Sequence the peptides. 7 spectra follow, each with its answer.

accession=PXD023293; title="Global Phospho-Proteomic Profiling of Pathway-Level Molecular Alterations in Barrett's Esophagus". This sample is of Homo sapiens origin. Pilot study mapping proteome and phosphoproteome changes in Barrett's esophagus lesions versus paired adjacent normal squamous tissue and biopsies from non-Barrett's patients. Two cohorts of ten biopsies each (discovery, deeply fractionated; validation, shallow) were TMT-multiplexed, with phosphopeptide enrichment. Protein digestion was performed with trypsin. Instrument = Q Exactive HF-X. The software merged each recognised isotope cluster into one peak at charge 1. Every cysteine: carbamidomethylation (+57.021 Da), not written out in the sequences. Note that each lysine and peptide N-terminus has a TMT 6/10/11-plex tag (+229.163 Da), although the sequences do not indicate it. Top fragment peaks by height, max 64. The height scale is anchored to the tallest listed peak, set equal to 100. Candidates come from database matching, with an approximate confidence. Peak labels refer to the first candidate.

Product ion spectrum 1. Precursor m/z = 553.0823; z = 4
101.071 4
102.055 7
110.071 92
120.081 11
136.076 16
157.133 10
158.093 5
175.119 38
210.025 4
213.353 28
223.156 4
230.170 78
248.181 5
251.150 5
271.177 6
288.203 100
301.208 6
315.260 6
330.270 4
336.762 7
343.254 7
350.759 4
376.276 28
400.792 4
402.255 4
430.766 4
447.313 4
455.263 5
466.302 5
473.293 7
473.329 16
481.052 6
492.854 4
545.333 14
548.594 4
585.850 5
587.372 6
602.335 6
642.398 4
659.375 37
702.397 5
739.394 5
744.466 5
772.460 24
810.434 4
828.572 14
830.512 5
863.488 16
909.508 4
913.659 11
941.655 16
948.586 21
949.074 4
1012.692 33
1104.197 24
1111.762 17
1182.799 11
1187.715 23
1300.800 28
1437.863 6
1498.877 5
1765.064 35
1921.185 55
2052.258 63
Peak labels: 110.07 imm H, 230.17 whole tag, 659.38 b_4, 1300.80 y_7, 376.28 y_1, 772.46 b_5, 1187.72 y_6, 473.33 y_2, 545.33 b_3, 587.37 y_3, 301.21 b_1, 1437.86 y_8, 455.26 b_6²⁺, 585.85 y_6-NH3²⁺, 702.40 y_4, 744.47 a_5, 101.07 imm Q
First choice: AMINLHIQKDNPK (99%)
Calculated monoisotopic mass: 2208.3021 Da | Explained intensity: 37% | Precursor neutral mass: 2208.300 Da

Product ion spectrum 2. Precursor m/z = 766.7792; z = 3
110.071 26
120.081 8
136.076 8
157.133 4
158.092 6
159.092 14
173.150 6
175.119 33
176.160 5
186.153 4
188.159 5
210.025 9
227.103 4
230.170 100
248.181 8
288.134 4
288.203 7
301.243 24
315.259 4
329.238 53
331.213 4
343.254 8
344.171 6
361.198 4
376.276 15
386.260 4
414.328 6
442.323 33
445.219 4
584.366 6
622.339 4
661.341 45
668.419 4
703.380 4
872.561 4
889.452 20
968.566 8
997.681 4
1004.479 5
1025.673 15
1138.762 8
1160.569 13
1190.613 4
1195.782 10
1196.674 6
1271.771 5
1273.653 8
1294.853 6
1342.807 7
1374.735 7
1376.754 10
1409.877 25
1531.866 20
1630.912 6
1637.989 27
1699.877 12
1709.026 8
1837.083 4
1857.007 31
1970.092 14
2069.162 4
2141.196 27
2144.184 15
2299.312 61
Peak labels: 230.17 whole tag, 329.24 b_1, 661.34 y_5, 442.32 b_2, 175.12 y_1, 1857.01 y_14, 1637.99 b_11, 1409.88 b_9, 301.24 a_1, 889.45 y_7, 1025.67 b_5, 159.09 imm W, 1970.09 y_15, 1160.57 y_10, 1195.78 b_7, 1138.76 b_6, 1709.03 b_12, 1273.65 y_11, 344.17 y_2-NH3, 158.09 y_1-NH3, 1630.91 y_12, 414.33 a_2, 1294.85 b_8, 1004.48 y_8, 1837.08 b_13, 227.10 internal-PE, 997.68 a_5, 288.13 internal-TW, 668.42 b_4, 361.20 y_2, 445.22 y_3-NH3
First choice: VLPEKLGVDLDAQTWR (99%)
Calculated monoisotopic mass: 2297.3149 Da | Explained intensity: 62% | Precursor neutral mass: 2297.316 Da

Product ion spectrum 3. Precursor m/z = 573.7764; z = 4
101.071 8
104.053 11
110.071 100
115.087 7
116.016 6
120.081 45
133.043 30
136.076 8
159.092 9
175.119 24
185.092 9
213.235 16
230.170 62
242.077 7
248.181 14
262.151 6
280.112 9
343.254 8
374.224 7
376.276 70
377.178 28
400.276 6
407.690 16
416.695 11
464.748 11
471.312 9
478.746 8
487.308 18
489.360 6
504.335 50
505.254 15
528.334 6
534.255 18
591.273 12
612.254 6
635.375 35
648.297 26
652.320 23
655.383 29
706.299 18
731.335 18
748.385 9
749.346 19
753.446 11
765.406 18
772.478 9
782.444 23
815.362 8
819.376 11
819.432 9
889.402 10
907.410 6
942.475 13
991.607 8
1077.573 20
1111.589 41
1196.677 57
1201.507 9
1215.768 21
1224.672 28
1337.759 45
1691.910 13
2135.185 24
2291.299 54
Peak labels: 376.28 y_1, 230.17 whole tag, 504.34 y_2, 120.08 imm F, 635.38 y_3, 133.04 imm C(cam), 648.30 b_4, 782.44 y_4, 749.35 b_5, 487.31 y_2-NH3, 534.26 b_3, 731.34 b_5-H2O, 942.48 y_5, 104.05 imm M, 889.40 b_7-H2O, 101.07 imm Q, 374.22 b_2, 907.41 b_7
First choice: GSCNTTGAGSDICFMQK (99%)
Calculated monoisotopic mass: 2291.0750 Da | Explained intensity: 36% | Precursor neutral mass: 2291.076 Da

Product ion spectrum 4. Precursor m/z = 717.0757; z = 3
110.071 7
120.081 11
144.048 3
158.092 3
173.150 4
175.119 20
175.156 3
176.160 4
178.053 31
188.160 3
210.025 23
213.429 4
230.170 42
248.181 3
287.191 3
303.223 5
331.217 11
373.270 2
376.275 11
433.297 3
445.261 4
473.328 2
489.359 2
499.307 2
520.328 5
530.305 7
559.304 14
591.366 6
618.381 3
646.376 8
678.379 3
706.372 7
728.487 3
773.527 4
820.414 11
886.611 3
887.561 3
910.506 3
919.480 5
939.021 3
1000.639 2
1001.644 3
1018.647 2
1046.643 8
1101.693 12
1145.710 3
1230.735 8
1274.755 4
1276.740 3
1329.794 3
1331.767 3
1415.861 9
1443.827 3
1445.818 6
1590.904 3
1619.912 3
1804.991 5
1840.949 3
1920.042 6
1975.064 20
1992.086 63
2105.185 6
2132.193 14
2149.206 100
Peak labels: 2149.21 precursor, 230.17 whole tag, 175.12 y_1, 559.30 b_3, 1101.69 y_8, 820.41 b_5, 331.22 b_1, 120.08 imm F, 1230.74 y_9, 530.31 y_5, 706.37 b_4, 1804.99 b_12, 303.22 a_1, 919.48 b_6, 445.26 b_2, 1329.79 y_10, 1619.91 b_10, 678.38 a_4, 1590.90 y_12, 887.56 y_6, 158.09 y_1-NH3, 1001.64 y_7 M+1, 1000.64 y_7
First choice: TNNFNVETLKGQAVR (99%)
Calculated monoisotopic mass: 2148.2057 Da | Explained intensity: 49% | Precursor neutral mass: 2148.205 Da

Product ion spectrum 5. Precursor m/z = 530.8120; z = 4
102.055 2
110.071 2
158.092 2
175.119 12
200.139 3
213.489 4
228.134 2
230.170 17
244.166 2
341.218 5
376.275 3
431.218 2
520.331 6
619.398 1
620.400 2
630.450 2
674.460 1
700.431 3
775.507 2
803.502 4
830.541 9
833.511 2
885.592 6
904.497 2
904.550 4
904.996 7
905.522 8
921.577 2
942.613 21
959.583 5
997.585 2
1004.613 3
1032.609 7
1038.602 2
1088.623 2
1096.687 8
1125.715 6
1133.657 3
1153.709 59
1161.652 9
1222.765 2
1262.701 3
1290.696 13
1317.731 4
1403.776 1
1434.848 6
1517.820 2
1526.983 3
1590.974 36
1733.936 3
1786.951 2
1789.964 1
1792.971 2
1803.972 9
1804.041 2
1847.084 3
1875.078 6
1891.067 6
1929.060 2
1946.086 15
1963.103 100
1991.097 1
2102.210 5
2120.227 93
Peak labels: 2120.23 precursor, 230.17 whole tag, 1290.70 b_7, 175.12 y_1, 830.54 y_5, 1161.65 b_6, 1032.61 b_5, 1875.08 b_10, 959.58 y_6, 803.50 b_3, 904.55 b_4, 1317.73 y_9, 1847.08 a_10, 1262.70 a_7, 1133.66 a_6, 700.43 y_4-NH3, 1004.61 a_5, 102.06 imm E, 158.09 y_1-NH3, 1088.62 y_7, 1804.04 y_11, 1517.82 b_9, 775.51 a_3, 1403.78 b_8, 674.46 b_2
First choice: SKETQEELNKAR (99%)
Calculated monoisotopic mass: 2119.2206 Da | Explained intensity: 37% | Precursor neutral mass: 2119.219 Da

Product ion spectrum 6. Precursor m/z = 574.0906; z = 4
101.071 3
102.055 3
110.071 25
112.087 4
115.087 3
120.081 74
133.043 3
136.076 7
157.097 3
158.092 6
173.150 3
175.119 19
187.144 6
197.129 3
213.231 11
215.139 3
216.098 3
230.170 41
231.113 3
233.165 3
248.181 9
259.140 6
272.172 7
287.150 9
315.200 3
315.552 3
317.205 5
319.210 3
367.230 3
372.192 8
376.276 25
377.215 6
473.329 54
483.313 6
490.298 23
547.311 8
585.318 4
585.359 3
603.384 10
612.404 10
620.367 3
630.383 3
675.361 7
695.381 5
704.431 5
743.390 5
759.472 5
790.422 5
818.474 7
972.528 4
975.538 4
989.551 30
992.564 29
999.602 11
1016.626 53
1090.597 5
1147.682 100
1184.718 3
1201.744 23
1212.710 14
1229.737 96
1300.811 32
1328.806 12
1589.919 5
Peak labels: 1229.74 b_7, 120.08 imm F, 1016.63 b_5, 230.17 whole tag, 1300.81 a_8, 490.30 y_4, 1201.74 a_7, 175.12 y_1, 1212.71 b_7-NH3, 1328.81 b_8, 999.60 b_5-NH3, 603.38 y_5, 818.47 y_7, 377.22 y_3, 158.09 y_1-NH3, 259.14 y_2-NH3, 704.43 y_6, 1589.92 b_10, 112.09 imm R-NH3
First choice: RKGTDVNVFNTILTTR (99%)
Calculated monoisotopic mass: 2292.3320 Da | Explained intensity: 50% | Precursor neutral mass: 2292.333 Da

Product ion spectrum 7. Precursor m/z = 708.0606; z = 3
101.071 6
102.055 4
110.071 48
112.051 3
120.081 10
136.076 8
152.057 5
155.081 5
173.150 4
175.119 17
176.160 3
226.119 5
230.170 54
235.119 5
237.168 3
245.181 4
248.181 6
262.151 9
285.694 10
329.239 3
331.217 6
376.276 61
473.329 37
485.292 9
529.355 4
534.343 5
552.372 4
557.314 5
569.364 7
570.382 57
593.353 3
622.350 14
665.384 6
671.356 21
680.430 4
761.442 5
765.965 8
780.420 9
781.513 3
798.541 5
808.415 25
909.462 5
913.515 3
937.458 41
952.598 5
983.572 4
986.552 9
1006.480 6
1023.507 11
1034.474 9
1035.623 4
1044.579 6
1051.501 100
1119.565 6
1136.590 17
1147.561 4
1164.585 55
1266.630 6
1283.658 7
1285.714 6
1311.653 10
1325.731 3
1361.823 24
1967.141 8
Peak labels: 1051.50 b_7, 376.28 y_1, 570.38 y_3, 1164.59 b_8, 230.17 whole tag, 110.07 imm H, 937.46 b_6, 473.33 y_2, 808.42 b_5, 671.36 b_4, 1136.59 a_8, 1023.51 a_7, 285.69 y_3²⁺, 120.08 imm F, 1311.65 b_9, 780.42 a_5, 1034.47 b_7-NH3, 1283.66 a_9, 101.07 imm Q, 331.22 b_1, 909.46 a_6, 557.31 b_3, 226.12 internal-QP, 680.43 y_4-H2O, 1147.56 b_8-NH3, 102.06 imm E, 552.37 y_3-H2O, 237.17 y_2²⁺
First choice: TPENHENLFLQPPK (99%)
Calculated monoisotopic mass: 2121.1624 Da | Explained intensity: 73% | Precursor neutral mass: 2121.160 Da